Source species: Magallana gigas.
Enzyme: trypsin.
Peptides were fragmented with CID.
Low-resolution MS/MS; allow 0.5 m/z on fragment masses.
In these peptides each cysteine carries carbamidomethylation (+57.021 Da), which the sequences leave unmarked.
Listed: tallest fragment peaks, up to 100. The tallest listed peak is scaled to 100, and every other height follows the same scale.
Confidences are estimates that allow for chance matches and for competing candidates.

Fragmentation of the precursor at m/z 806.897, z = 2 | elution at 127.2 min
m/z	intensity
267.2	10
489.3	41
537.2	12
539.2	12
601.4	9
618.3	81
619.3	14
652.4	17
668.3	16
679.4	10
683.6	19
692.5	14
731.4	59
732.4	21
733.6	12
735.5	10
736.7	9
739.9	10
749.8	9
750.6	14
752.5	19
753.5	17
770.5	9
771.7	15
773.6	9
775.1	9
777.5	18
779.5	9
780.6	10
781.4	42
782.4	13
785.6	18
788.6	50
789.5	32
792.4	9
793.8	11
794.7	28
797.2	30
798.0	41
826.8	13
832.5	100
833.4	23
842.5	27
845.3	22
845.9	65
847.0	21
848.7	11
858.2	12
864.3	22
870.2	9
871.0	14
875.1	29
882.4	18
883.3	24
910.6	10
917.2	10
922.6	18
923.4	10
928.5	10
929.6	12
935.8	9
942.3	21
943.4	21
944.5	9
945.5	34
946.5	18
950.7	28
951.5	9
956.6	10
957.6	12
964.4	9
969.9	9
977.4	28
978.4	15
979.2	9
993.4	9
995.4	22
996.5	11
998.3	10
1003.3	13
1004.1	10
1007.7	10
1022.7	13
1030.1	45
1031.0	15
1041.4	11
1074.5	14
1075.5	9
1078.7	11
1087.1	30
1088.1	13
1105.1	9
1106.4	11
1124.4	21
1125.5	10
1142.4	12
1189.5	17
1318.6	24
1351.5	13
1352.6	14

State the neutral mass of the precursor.
Neutral mass: 1611.779 Da; formula: (m/z − 1.00728) × 2.

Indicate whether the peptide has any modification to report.
Nope.

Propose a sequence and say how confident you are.
FFEDELTLENLSR [near certain, 99%]

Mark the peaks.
{"267.2": "a(2)", "489.3": "y(4)", "539.2": "b(4)", "618.3": "y(5)", "619.3": "y(5) isotope", "668.3": "b(5)", "731.4": "y(6)", "732.4": "y(6) isotope", "781.4": "b(6)", "782.4": "b(6) isotope", "798.0": "p-H2O++", "832.5": "y(7)", "833.4": "y(7) isotope", "864.3": "b(7)-H2O", "882.4": "b(7)", "928.5": "y(8)-NH3", "945.5": "y(8)", "946.5": "y(8) isotope", "995.4": "b(8)", "996.5": "b(8) isotope", "1074.5": "y(9)", "1075.5": "y(9) isotope", "1124.4": "b(9)", "1125.5": "b(9) isotope", "1189.5": "y(10)", "1318.6": "y(11)", "1351.5": "b(11)", "1352.6": "b(11) isotope"}

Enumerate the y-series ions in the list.
y4, y5, y6, y7, y8, y9, y10 and y11.